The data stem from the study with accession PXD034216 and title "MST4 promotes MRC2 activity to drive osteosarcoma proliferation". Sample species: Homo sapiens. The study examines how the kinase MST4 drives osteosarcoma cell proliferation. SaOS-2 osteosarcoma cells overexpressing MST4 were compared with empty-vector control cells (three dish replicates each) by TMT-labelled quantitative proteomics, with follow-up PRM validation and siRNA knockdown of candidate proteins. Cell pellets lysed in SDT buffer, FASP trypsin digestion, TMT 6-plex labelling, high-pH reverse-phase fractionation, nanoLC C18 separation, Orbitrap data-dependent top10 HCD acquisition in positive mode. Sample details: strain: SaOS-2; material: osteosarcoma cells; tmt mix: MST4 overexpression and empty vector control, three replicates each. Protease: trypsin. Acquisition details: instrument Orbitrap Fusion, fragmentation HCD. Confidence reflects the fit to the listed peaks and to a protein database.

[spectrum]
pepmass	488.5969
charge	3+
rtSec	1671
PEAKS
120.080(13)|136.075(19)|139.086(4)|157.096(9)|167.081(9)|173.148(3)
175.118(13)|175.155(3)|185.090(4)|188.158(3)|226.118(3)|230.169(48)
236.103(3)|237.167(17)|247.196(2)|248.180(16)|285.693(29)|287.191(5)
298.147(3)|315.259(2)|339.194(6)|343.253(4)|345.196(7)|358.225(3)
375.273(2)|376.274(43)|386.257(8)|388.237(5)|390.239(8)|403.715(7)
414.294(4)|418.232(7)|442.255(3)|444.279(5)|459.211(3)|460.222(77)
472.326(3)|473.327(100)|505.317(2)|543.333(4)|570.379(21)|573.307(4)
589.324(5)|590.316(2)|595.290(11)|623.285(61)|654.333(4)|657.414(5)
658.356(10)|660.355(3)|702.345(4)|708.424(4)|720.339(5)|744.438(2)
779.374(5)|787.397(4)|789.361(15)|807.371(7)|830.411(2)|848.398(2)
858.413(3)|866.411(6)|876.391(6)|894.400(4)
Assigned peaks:
376.274: y1
473.327: y2
237.167: y2 2+
570.379: y3
285.693: y3 2+
657.414: y4
744.438: y5
345.196: b1
460.222: b2
623.285: b3
720.339: b4
807.371: b5
894.400: b6
789.361: b5-H2O
876.391: b6-H2O
595.290: a3
779.374: a5
866.411: a6
157.096: int PS-CO
167.081: int PS-H2O
185.090: int PS
136.075: Imm-Y
230.169: cleaved tag
Match: (+229.16)-DDYPSSPPK(+229.16)
Assignment confidence: firm, 99%
Modifications: a TMT 6/10/11-plex tag on the N-terminus and a TMT 6/10/11-plex tag on K9
Chemical formula: C60[13C]8H104N12[15N]2O21
Mass error: -1.4 ppm
Matched intensity: 72%
Bond coverage: 8 of 8
Taxon: Homo sapiens
Neutral mass: 1462.769 Da